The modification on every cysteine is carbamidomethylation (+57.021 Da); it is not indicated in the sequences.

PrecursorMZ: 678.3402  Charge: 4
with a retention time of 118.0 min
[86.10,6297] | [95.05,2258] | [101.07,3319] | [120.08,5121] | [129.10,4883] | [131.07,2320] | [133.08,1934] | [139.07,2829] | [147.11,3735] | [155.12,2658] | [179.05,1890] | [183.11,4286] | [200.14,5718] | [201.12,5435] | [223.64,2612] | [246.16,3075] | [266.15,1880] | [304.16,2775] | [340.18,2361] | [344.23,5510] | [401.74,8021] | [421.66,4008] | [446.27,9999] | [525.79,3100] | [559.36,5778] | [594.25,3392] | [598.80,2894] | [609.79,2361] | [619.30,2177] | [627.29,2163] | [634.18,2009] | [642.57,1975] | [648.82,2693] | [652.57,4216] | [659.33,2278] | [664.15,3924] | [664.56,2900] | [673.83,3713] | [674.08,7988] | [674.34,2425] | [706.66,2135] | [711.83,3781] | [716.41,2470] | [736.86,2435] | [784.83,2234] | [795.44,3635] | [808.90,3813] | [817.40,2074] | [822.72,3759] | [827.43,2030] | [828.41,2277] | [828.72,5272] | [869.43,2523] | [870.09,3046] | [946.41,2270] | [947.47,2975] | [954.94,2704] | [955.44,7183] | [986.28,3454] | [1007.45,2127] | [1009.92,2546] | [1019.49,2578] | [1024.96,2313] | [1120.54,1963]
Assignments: nothing assigned
What it could be: no peptide assigned
Neutral mass: 2709.332 Da

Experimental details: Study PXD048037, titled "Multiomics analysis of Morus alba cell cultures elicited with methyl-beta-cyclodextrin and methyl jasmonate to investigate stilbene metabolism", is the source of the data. Taxonomy: Morus alba. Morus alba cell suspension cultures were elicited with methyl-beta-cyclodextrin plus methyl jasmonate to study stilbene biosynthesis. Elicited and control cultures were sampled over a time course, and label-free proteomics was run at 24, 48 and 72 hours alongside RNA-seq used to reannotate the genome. Sample details: material: suspension culture cells; extract: total protein, phenol extraction, tryptic digest. The protease here was trypsin. MS instrument: 6550 iFunnel Q-TOF LC/MS | fragmentation: CID.